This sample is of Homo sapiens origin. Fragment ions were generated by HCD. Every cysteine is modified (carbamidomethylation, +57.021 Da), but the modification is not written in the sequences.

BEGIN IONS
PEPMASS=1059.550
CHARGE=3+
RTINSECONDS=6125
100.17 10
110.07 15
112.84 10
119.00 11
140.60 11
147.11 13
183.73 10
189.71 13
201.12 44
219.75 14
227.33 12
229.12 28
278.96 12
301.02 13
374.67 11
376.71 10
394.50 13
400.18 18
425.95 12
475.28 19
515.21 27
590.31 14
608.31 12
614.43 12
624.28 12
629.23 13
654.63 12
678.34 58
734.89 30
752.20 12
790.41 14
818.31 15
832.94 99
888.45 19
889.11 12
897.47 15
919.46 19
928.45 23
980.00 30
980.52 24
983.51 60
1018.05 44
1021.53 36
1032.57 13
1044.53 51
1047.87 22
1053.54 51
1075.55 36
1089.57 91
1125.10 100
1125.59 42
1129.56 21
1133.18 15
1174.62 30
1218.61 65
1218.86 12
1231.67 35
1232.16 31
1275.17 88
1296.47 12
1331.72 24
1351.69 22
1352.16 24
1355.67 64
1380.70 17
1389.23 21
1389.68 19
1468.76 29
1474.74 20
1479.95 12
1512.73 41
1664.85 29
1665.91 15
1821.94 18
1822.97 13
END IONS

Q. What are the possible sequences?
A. N[+0.9840]LGNDLSNVVDKLEPVLHEGLETVDNTLK
Posterior probability: 0.95
Other possibilities: nothing close

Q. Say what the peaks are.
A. 1125.10: y20++, 832.94: y15++, 1089.57: y10, 1275.17: y23++, 1218.61: y11, 1355.67: y12, 983.51: y27+++, 678.34: y12++, 1053.54: parent-H2O+++, 1044.53: b19++, 1018.05: y18++, 201.12: a2, 1512.73: b14, 1075.55: y19++, 1231.67: y22++, 734.89: y13++, 1174.62: y21++, 980.00: b18++, 1664.85: y15, 1468.76: y13, 229.12: b2, 515.21: b5, 1331.72: y24++, 928.45: b9, 1351.69: b25++, 1389.23: y25++, 1474.74: y27++, 475.28: y4, 888.45: y16-H2O++, 919.46: y8, 400.18: b4, 1821.94: b17, 1380.70: y25-NH3++, 110.07: imm(H), 897.47: y16++, 590.31: y5, 790.41: y7, 147.11: y1, 1032.57: y9